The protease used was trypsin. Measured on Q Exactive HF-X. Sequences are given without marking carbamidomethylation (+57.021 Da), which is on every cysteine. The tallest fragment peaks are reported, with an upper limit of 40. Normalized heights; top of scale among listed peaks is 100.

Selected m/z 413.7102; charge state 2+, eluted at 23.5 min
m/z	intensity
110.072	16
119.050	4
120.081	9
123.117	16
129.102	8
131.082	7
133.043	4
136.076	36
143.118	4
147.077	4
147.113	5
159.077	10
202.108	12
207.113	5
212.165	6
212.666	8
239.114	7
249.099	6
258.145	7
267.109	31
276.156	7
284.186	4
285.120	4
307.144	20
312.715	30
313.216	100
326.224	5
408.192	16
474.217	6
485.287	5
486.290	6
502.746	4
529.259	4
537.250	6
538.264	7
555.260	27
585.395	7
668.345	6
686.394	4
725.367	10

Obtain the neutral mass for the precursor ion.
It is 825.406 Da, since (m/z − 1.00728) × 2 gives that value.

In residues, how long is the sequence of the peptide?
The peptide is 7 residues long.

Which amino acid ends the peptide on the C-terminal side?
Lysine, i.e. K.

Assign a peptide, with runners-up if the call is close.
- TGIFTCK | 99%

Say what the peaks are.
555.260 -> y4; 307.144 -> y2; 408.192 -> y3; 159.077 -> b2; 725.367 -> y6; 120.081 -> immonium F; 129.102 -> y1-H2O; 131.082 -> a2; 668.345 -> y5; 537.250 -> y4-H2O; 147.113 -> y1; 133.043 -> immonium C(cam)